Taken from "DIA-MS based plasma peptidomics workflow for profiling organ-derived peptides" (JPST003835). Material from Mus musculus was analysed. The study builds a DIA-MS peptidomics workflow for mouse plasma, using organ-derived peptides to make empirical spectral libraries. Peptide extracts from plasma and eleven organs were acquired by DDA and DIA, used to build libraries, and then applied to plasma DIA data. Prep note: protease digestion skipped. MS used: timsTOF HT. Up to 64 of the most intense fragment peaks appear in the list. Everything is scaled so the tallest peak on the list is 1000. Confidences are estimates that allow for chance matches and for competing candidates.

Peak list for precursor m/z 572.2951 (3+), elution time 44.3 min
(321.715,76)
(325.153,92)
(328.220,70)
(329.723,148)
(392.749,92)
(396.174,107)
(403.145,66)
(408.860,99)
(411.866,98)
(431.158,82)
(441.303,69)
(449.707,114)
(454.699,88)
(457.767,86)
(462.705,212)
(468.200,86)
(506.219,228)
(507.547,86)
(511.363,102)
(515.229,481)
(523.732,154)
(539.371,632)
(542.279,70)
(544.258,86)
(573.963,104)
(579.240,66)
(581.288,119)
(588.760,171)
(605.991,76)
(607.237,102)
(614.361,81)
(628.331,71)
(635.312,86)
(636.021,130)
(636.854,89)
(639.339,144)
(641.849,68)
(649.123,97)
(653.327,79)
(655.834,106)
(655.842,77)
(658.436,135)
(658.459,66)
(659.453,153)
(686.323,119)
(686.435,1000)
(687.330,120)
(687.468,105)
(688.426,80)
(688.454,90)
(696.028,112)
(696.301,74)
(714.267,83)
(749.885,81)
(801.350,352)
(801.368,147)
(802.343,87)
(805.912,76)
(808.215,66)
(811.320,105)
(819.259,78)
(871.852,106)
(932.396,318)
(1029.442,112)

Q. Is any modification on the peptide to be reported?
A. No modification to report.

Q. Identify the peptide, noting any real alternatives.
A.
1. GRLLVFPMDGSHWLS	confident

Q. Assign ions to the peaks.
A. 457.767 = b(8)^2, 468.200 = internal GSHW, 506.219 = y(9)-H2O^2, 515.229 = y(9)^2, 539.371 = b(5), 542.279 = y(4), 588.760 = y(10)^2, 655.834 = b(12)^2, 658.436 = a(6), 686.323 = y(6), 686.435 = b(6), 801.350 = y(7), 932.396 = y(8), 1029.442 = y(9)

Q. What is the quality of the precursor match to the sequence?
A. Error -1.5 ppm vs. calculated m/z 572.2960.

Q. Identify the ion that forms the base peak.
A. That peak, m/z 686.435, is b(6): the first 6 residues (GRLLVF), charge 1+.

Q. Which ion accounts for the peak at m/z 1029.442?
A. At m/z 1029.442: y(9), corresponding to the last 9 residues (PMDGSHWLS), charge 1+.

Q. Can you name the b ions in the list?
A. b5, b6, b8 and b12.